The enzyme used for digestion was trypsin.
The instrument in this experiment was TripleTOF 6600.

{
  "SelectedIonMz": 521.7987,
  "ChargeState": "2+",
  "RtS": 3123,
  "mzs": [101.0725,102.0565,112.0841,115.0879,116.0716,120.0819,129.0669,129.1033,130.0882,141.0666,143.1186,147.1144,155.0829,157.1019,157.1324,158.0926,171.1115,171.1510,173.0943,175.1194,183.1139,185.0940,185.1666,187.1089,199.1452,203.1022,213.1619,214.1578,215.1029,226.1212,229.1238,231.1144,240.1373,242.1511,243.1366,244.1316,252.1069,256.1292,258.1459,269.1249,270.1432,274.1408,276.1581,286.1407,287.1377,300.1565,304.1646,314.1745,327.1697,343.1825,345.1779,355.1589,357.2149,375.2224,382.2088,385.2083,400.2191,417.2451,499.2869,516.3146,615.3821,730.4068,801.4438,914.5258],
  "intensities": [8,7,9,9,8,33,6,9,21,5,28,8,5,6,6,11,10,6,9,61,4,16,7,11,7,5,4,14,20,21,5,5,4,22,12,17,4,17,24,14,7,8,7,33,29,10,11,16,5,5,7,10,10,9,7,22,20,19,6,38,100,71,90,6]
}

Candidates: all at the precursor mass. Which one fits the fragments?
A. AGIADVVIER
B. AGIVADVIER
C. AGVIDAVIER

A, that is, AGIADVVIER.

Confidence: 99%
Peak labels: a2 at 101.07; imm E at 102.06; b2 at 129.07; internal-GI-CO at 143.12; y1-NH3 at 158.09; internal-GI at 171.11; internal-VV-CO at 171.15; y1 at 175.12; internal-VI-CO at 185.17; internal-DV-CO at 187.11; internal-VV at 199.15; internal-VI at 213.16; a3 at 214.16; internal-DV at 215.10; b3 at 242.15; internal-ADV at 286.14; y2-NH3 at 287.14; internal-IAD at 300.16; y2 at 304.16; internal-ADVV at 385.21; y3-NH3 at 400.22; y3 at 417.25; y4-NH3 at 499.29; y4 at 516.31; y5 at 615.38; y6 at 730.41; y7 at 801.44; y8 at 914.53